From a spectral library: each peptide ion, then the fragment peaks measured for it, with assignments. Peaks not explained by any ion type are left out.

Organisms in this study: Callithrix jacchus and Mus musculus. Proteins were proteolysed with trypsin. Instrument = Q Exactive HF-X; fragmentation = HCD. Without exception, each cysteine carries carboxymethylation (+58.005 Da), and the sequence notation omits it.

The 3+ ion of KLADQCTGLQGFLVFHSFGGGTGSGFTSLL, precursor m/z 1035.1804
231.112 [232] "int. FT-H2O"
245.186 [1000] "y2"
249.124 [207] "int. FT"
288.134 [275] "int. GFT-H2O"
306.145 [136] "int. GFT"
313.224 [132] "b3"
332.217 [219] "y3"
428.250 [731] "b4"
433.265 [214] "y4"
556.309 [142] "b5"
587.281 [189] "b11^2"
660.813 [142] "b12^2"
717.331 [227] "b6"
818.367 [197] "b7"
875.392 [335] "b8"
952.469 [203] "b17^2"
988.468 [596] "b9"
1016.994 [150] "b18-H2O^2"
1017.490 [239] "b18-NH3^2"
1026.002 [281] "b18^2"
1054.507 [240] "b19^2"
1111.531 [319] "b21^2"
1116.527 [451] "b10"
1153.047 [168] "b22-H2O^2"
1162.050 [237] "b22^2"
1173.554 [423] "b11"
1190.564 [286] "b23^2"
1225.063 [163] "b24-H2O^2"
1234.101 [270] "b24^2"
1253.591 [358] "b25-H2O^2"
1262.605 [773] "b25^2"
1320.625 [385] "b12"
1336.134 [205] "b26^2"
1387.150 [136] "y27-H2O^2"
1421.673 [399] "b28-NH3^2"
1433.703 [335] "b13"
1532.778 [454] "b14"
1679.850 [389] "b15"
1816.894 [162] "b16"
Probability: 0.99

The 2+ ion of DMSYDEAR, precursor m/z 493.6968
84.045 [125] "E-H2O immonium"
88.040 [133] "a1"
102.055 [90] "E immonium"
104.053 [159] "M immonium"
136.075 [154] "Y immonium"
158.092 [71] "y1-NH3"
175.119 [433] "y1"
219.079 [1000] "a2"
229.129 [63] "y2-NH3"
246.155 [542] "y2"
247.075 [260] "b2"
375.197 [325] "y3"
490.221 [244] "y4"
653.289 [152] "y5"
740.318 [579] "y6"
Probability: 0.99

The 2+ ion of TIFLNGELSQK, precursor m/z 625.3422
101.071 [274] "Q immonium"
102.055 [208] "E immonium"
120.081 [1000] "F immonium"
129.102 [463] "y1-H2O"
130.086 [122] "y1-NH3"
147.113 [255] "y1"
187.144 [543] "a2"
215.138 [224] "b2"
258.145 [198] "y2-NH3"
362.207 [114] "b3"
775.395 [132] "b7"
888.478 [67] "b8"
1035.548 [115] "y9"
Probability: 0.99